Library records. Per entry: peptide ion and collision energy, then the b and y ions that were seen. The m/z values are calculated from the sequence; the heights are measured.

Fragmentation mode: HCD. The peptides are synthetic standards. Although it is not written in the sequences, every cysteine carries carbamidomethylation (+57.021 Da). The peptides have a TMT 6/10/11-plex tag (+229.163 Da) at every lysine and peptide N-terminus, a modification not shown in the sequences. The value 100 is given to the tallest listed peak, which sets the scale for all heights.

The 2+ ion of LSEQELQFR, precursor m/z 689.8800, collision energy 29
[175.119,42.1] <y_1>
[343.254,57.9] <b_1>
[430.286,10.5] <b_2>
[559.329,36.8] <b_3>
[563.330,63.1] <y_4>
[687.387,26.3] <b_4>
[692.373,10.5] <y_5>
[816.430,100.0] <b_5>
[820.431,36.8] <y_6>
[929.514,47.4] <b_6>
[949.474,15.8] <y_7>
[1036.506,79.0] <y_8>
[1057.573,63.1] <b_7>
[1204.641,31.6] <b_8>

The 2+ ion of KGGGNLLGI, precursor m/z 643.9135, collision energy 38
[132.102,2.0] <y_1>
[189.123,5.0] <y_2>
[302.207,2.0] <y_3>
[379.750,3.0] <b_4^2>
[436.771,73.0] <b_5^2>
[493.313,100.0] <b_6^2>
[549.855,48.0] <b_7^2>
[578.366,22.0] <b_8^2>
[872.535,7.0] <b_5>
[985.620,4.0] <b_6>

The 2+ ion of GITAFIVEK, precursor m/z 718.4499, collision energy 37
[287.192,59.0] <b_1>
[376.276,84.0] <y_1>
[400.276,62.0] <b_2>
[501.323,54.0] <b_3>
[505.318,60.0] <y_2>
[572.361,76.0] <b_4>
[604.387,69.0] <y_3>
[717.471,40.0] <y_4>
[719.429,100.0] <b_5>
[832.513,67.0] <b_6>
[864.539,34.0] <y_5>
[931.581,34.0] <b_7>
[935.576,22.0] <y_6>
[1036.624,30.0] <y_7>
[1060.624,21.0] <b_8>
[1149.708,5.0] <y_8>

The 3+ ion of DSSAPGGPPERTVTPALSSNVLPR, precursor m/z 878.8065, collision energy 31
[175.119,6.5] <y_1>
[272.172,16.1] <y_2>
[345.197,22.6] <b_1>
[385.256,6.5] <y_3>
[432.229,9.7] <b_2>
[519.261,19.4] <b_3>
[527.306,6.5] <y_10^2>
[577.830,6.5] <y_11^2>
[590.298,58.1] <b_4>
[640.825,22.6] <b_11^2>
[691.349,9.7] <b_12^2>
[740.883,12.9] <b_13^2>
[744.373,9.7] <b_6>
[755.939,35.5] <y_14^2>
[772.431,9.7] <y_7>
[791.407,45.2] <b_14^2>
[801.394,48.4] <b_7>
[875.452,45.2] <b_16^2>
[885.515,6.5] <y_8>
[917.513,16.1] <y_17^2>
[931.994,25.8] <b_17^2>
[946.023,6.5] <y_18^2>
[974.534,6.5] <y_19^2>
[975.510,12.9] <b_18^2>
[1019.026,12.9] <b_19^2>
[1023.061,100.0] <y_20^2>
[1053.605,54.8] <y_10>
[1058.579,16.1] <y_21^2>
[1076.048,58.1] <b_20^2>
[1102.095,25.8] <y_22^2>
[1124.542,12.9] <b_10>
[1125.582,45.2] <b_21^2>
[1145.611,80.7] <y_23^2>
[1154.653,29.0] <y_11>
[1182.124,32.3] <b_22^2>
[1230.650,9.7] <b_23^2>
[1253.721,16.1] <y_12>
[1354.769,22.6] <y_13>

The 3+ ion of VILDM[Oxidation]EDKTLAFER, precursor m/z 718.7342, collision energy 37
[175.119,79.2] <y_1>
[304.162,4.2] <y_2>
[329.239,70.8] <b_1>
[442.323,41.7] <b_2>
[451.230,8.3] <y_3>
[522.267,12.5] <y_4>
[547.332,100.0] <y_7^2>
[555.407,20.8] <b_3>
[604.845,20.8] <y_8^2>
[635.351,12.5] <y_5>
[669.367,16.7] <y_9^2>
[670.434,70.8] <b_4>
[736.399,8.3] <y_6>
[742.884,8.3] <y_10^2>
[760.426,4.2] <b_9^2>
[816.968,4.2] <b_10^2>
[852.486,4.2] <b_11^2>

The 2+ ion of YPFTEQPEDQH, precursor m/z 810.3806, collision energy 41
[156.077,96.0] <y_1>
[284.135,5.0] <y_2>
[393.234,100.0] <b_1>
[399.162,10.0] <y_3>
[490.286,10.0] <b_2>
[528.205,3.0] <y_4>
[625.258,20.0] <y_5>
[637.355,37.0] <b_3>
[738.402,33.0] <b_4>
[867.445,45.0] <b_5>
[995.504,26.0] <b_6>
[1092.556,1.0] <b_7>
[1221.599,2.0] <b_8>
[1336.626,5.0] <b_9>

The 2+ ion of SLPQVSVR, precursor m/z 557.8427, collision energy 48
[175.119,59.0] <y_1>
[274.187,8.0] <y_2>
[317.202,67.0] <b_1>
[343.203,3.0] <y_6^2>
[361.219,7.0] <y_3>
[430.286,100.0] <b_2>
[460.288,6.0] <y_4>
[527.339,4.0] <b_3>
[588.346,3.0] <y_5>
[655.398,27.0] <b_4>
[685.399,14.0] <y_6>
[754.466,3.0] <b_5>
[798.483,3.0] <y_7>
[841.498,1.0] <b_6>

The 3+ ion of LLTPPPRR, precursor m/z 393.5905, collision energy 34
[175.119,70.0] <y_1>
[214.640,3.0] <y_3^2>
[263.166,22.0] <y_4^2>
[311.693,60.0] <y_5^2>
[331.220,4.0] <y_2>
[343.254,52.0] <b_1>
[362.217,11.0] <y_6^2>
[418.759,7.0] <y_7^2>
[428.273,42.0] <y_3>
[456.338,79.0] <b_2>
[502.826,7.0] <b_7^2>
[525.326,44.0] <y_4>
[557.386,100.0] <b_3>
[622.378,26.0] <y_5>
[723.426,4.0] <y_6>